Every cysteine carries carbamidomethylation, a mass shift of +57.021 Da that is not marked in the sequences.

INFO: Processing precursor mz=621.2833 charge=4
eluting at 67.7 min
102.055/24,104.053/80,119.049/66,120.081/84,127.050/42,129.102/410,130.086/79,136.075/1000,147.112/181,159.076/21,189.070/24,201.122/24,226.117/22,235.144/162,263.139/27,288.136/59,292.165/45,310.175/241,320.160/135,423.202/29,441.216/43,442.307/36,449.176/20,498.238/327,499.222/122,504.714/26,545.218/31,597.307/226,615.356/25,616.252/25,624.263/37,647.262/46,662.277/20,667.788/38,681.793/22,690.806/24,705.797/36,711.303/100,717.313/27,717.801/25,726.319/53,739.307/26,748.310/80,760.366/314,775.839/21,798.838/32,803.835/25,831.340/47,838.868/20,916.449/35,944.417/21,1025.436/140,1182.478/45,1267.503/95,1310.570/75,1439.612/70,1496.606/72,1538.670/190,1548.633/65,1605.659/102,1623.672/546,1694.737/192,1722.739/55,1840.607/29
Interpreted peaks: y1 147.112, y2 310.175, y3 441.216, y4 498.238, y5 597.307, y6 760.366, y8 916.449, y13 1439.612, y14 1538.670, b5 545.218, b6 616.252, b7 717.313, b8 831.340, b9 944.417, b12 1267.503, b13^2 690.806, b14^2 748.310, b16 1623.672, b17 1722.739, y1-H2O 129.102, y1-NH3 130.086, y2-H2O 292.165, y3-H2O 423.202, y13-H2O^2 711.303, b13-H2O^2 681.793, b14-H2O^2 739.307, b15-H2O 1548.633, b16-H2O 1605.659, b16-NH3^2 803.835, a17 1694.737, internal-GM 189.070, internal-VY-CO 235.144, internal-VY 263.139, internal-VGM 288.136, internal-GVY 320.160, imm(E) 102.055, imm(M) 104.053, imm(Y) 136.075
Ranked matches:
* GDKEDATNLVEGLDAGVYVGMYK with a calcium ion in place of two protons (+37.947 Da) (unlocalised) (prob. 90%)

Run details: Sample details: material: cell pellet. Cleavage enzyme: trypsin. The data come from Q Exactive.